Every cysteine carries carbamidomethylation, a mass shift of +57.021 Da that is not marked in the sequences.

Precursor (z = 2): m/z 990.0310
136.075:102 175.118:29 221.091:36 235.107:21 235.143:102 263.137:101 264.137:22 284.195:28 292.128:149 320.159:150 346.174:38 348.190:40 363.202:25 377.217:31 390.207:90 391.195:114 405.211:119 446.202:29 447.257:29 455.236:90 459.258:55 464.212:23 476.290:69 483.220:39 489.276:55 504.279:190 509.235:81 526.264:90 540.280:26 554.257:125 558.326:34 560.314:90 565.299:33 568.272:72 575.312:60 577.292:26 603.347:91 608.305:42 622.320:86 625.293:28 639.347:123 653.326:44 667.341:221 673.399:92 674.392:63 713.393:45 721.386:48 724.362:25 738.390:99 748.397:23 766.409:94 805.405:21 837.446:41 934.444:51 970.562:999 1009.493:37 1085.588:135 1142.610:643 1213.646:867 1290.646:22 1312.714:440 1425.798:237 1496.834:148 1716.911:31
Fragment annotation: y1 175.118, y3 390.207, y4 489.276, y5 560.314, y6 673.399, y9 970.562, y10 1085.588, y11 1142.610, y12 1213.646, y14 1425.798, y15 1496.834, y17 1716.911, b2 263.137, b3 320.159, b4 483.220, b5 554.257, b6 653.326, b7 766.409, b8 837.446, b10 1009.493, b7-H2O 748.397, a2 235.143, a5 526.264, GY internal 221.091, YA internal 235.107, AVI internal 284.195, GYA internal 292.128, VGYA internal 391.195, YAVI internal 447.257, immonium Y 136.075
First choice: YVGYAVIAGDPSILAVNTR [99%]
Modified residues: none
Elemental formula: C90H143N23O27
Monoisotopic mass: 1978.0524 Da
Bond coverage: 14 of 18
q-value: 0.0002

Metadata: Protease: trypsin. Instrument used: Q Exactive. Fragmentation used: HCD.